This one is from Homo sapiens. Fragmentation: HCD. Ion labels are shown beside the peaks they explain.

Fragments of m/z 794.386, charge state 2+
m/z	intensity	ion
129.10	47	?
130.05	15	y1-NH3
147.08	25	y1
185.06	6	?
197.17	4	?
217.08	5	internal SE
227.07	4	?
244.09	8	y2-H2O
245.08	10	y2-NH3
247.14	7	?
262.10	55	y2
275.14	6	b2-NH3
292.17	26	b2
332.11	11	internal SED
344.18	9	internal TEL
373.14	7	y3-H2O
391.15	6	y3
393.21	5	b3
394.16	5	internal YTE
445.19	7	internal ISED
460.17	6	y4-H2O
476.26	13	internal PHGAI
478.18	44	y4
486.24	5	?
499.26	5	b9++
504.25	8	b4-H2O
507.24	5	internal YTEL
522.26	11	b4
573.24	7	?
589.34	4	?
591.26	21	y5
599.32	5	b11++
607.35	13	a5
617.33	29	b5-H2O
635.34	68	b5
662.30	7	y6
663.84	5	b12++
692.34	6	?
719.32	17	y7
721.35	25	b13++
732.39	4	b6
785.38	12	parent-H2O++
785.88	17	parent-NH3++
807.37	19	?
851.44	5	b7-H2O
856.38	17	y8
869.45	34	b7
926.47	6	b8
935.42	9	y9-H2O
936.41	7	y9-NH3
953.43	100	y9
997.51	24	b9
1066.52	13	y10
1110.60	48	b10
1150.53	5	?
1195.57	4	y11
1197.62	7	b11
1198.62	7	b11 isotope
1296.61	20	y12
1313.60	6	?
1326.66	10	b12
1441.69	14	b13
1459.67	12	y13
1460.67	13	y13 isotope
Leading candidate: KYTELPHGAISEDQ (99%)
PTMs: none
Calculated mass: 1586.7577 Da
Neutral mass: 1586.757 Da